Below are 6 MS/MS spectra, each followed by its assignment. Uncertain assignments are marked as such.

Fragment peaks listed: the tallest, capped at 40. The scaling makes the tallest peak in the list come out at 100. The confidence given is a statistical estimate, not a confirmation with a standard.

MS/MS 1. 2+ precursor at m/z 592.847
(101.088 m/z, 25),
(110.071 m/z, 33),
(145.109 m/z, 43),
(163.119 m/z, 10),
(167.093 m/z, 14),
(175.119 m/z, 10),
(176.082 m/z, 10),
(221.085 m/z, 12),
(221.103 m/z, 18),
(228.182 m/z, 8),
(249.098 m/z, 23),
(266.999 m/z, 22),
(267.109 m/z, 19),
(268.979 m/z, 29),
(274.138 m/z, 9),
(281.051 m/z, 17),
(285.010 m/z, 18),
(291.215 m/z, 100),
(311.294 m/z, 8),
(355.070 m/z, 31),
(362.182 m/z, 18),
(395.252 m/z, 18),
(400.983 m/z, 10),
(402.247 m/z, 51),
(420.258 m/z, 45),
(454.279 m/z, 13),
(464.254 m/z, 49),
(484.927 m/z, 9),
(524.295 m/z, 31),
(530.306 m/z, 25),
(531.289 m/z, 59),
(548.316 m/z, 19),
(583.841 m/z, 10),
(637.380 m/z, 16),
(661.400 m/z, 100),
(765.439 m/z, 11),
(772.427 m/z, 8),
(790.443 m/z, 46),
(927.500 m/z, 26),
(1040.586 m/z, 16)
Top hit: (itraq4)-LHELQEK(itraq4) - 0.99
Calculated monoisotopic mass: 1183.6805 Da
Observed mass: 1183.679 Da
Annotation: Imm-H at 110.071; whole tag at 145.109; internal HE-18 at 249.098; internal HE at 267.109; y1 at 291.215; b2 at 395.252; y2-18 at 402.247; y2 at 420.258; y6^2 at 464.254; b3 at 524.295; y3-18 at 530.306; y3-17 at 531.289; y3 at 548.316; prec-18^2 at 583.841; b4 at 637.380; y4 at 661.400; b5 at 765.439; y5-18 at 772.427; y5 at 790.443; y6 at 927.500

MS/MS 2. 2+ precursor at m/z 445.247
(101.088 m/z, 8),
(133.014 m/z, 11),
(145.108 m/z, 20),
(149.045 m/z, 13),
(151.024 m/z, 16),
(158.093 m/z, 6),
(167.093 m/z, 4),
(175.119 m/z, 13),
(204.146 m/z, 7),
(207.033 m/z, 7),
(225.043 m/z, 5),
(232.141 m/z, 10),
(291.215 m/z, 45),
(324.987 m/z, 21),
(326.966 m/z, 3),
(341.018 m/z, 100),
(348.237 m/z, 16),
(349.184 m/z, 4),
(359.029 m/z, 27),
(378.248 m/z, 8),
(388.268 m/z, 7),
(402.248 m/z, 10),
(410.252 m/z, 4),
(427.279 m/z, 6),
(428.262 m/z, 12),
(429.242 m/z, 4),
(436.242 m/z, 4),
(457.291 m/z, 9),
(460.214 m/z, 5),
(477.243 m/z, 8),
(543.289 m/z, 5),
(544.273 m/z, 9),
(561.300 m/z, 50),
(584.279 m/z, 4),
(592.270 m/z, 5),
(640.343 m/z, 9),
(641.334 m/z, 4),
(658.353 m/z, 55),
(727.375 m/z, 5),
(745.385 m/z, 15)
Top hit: (itraq4)-SPN(deam)GTIR - 0.80; (itraq4)-SPASIDR - 0.05
Another sequence also explains some of the peaks.
Observed mass: 888.479 Da
Annotation, taking the likeliest candidate: whole tag at 145.108; y1-17 at 158.093; y1 at 175.119; a1 at 204.146; b1 at 232.141; y4-18 at 428.262; y4-17 at 429.242; prec-18^2 at 436.242; y5-18 at 543.289; y5-17 at 544.273; y5 at 561.300; b5-18 at 584.279; y6-18 at 640.343; y6-17 at 641.334; y6 at 658.353

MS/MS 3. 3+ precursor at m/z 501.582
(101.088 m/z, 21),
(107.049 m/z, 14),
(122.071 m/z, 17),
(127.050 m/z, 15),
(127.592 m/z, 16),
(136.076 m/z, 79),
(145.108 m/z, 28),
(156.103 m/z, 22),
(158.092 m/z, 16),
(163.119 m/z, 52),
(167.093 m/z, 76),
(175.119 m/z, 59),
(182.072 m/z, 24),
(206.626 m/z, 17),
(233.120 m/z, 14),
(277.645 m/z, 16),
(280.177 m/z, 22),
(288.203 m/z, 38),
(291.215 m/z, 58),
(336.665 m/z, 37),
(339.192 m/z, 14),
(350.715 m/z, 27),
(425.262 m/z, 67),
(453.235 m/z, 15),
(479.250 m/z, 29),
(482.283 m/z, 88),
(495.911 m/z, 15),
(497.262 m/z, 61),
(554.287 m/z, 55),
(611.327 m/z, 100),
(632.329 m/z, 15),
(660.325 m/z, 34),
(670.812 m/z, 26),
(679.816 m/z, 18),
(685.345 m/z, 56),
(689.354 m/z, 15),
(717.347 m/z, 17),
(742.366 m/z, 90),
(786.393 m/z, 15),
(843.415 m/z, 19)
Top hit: (itraq4)-HTNYTMEH(cam)IR - 0.50; (itraq4)-HTNYTME(cam)HIR - 0.15; (itraq4)-H(cam)TNYTMEHIR - 0.10
Same sequence; the site is what is uncertain.
Observed mass: 1501.724 Da
Annotation, taking the likeliest candidate: Imm-Y at 136.076; whole tag at 145.108; y1-17 at 158.092; y1 at 175.119; y2 at 288.203; b3-18 at 479.250; y3 at 482.283; prec-17^3 at 495.911; b3 at 497.262; y4 at 611.327; a4 at 632.329; b4 at 660.325; y5 at 742.366; y6 at 843.415

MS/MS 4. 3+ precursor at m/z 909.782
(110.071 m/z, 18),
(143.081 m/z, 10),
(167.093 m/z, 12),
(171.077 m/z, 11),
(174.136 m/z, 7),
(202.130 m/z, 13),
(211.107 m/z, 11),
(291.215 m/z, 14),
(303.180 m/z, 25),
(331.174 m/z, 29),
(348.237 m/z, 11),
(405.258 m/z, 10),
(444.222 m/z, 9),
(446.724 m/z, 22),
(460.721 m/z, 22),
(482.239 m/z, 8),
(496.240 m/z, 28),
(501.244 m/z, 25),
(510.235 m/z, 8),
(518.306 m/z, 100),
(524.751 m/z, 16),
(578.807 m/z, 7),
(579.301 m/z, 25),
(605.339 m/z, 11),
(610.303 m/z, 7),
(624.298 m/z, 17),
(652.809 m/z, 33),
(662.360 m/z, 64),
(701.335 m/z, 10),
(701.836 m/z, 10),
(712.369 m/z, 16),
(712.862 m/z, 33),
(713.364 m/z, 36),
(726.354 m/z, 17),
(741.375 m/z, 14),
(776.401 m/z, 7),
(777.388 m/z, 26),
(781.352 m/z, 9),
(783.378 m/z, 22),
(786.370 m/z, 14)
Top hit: (itraq4)-GEP(ox)GPQGHAGAQGPP(ox)GPP(ox)GINGSP(ox)GGK(itraq4) - 0.70
Observed mass: 2726.324 Da
Annotation: Imm-H at 110.071; internal P(ox)G-28 at 143.081; internal P(ox)G at 171.077; a1 at 174.136; b1 at 202.130; internal PP(ox) at 211.107; y1 at 291.215; a2 at 303.180; b2 at 331.174; y2 at 348.237; y3 at 405.258; b3 at 444.222; b8^2 at 460.721; b9^2 at 496.240; b4 at 501.244; y4 at 518.306; b10^2 at 524.751; y11^2 at 578.807; y5 at 605.339; b12^2 at 624.298; b13^2 at 652.809; y6 at 662.360; b14^2 at 701.335; b14^2+i at 701.836; y14^2 at 712.369; b6 at 726.354; y7 at 776.401; b7 at 783.378; b16^2 at 786.370

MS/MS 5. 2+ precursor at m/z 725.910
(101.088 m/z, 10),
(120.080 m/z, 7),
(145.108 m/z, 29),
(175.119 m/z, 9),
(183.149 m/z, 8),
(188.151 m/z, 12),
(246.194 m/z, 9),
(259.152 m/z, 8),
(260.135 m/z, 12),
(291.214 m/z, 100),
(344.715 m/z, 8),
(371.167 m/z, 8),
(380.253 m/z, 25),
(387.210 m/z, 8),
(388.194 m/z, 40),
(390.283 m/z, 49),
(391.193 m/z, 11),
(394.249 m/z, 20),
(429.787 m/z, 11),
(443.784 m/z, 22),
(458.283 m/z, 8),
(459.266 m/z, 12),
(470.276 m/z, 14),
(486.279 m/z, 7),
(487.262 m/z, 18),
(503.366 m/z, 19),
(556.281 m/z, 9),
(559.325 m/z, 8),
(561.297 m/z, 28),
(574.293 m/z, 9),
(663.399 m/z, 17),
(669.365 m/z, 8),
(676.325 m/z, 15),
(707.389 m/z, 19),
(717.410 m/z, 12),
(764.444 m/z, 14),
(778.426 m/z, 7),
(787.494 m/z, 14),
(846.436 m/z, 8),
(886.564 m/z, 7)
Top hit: (itraq4)-N(deam)QVSLTC(cam)LVK(itraq4) - 0.85; (itraq4)-NQ(deam)VSLTC(cam)LVK(itraq4) - 0.10
Same sequence; the site is what is uncertain.
Calculated monoisotopic mass: 1449.8105 Da
Observed mass: 1449.805 Da
Annotation, taking the likeliest candidate: whole tag at 145.108; b1 at 260.135; y1 at 291.214; b2-17 at 371.167; b2 at 388.194; y2 at 390.283; a3 at 459.266; b3 at 487.262; y3 at 503.366; b4-18 at 556.281; b4 at 574.293; y4 at 663.399; b5-18 at 669.365; y5 at 764.444

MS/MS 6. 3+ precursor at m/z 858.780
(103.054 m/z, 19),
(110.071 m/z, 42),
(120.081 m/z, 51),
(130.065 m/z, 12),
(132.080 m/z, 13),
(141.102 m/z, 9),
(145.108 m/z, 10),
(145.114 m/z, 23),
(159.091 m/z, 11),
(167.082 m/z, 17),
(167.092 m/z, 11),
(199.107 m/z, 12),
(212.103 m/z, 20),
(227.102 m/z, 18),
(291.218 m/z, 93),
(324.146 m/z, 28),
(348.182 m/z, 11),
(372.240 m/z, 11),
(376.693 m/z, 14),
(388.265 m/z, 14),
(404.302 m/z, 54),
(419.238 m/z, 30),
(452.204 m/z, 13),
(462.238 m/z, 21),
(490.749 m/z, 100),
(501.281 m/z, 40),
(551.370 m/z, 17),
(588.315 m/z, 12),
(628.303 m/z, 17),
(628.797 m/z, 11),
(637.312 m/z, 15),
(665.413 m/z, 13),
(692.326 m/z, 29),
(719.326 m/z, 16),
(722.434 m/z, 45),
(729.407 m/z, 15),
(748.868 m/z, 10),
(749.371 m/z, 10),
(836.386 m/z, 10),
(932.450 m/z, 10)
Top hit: (itraq4)-INESTQN(deam)WHQLENIGNFIK(itraq4) - 0.85; (itraq4)-INESTQ(deam)NWHQLENIGNFIK(itraq4) - 0.10
Same sequence; the site is what is uncertain.
Calculated monoisotopic mass: 2573.3118 Da
Observed mass: 2573.318 Da
Annotation, taking the likeliest candidate: Imm-H at 110.071; Imm-F at 120.081; Imm-W at 159.091; y1 at 291.218; internal WH at 324.146; b2 at 372.240; y2 at 404.302; internal WHQ at 452.204; b3 at 501.281; y3 at 551.370; b4 at 588.315; b9^2 at 628.303; y4 at 665.413; b10^2 at 692.326; y5 at 722.434; b11^2 at 748.868; b11^2+i at 749.371; b7 at 932.450

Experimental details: The analysed material came from Homo sapiens. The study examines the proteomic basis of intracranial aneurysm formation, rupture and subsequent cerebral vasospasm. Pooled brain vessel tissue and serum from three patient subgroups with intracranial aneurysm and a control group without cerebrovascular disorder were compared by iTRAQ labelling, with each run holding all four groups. Sample conditions: material: brain vessel tissue; groups in itraq mix: control and three intracranial aneurysm subgroups (pooled). Proteins were cut into peptides with trypsin. Mass spectrometer: LTQ Orbitrap. Fragmentation method: HCD.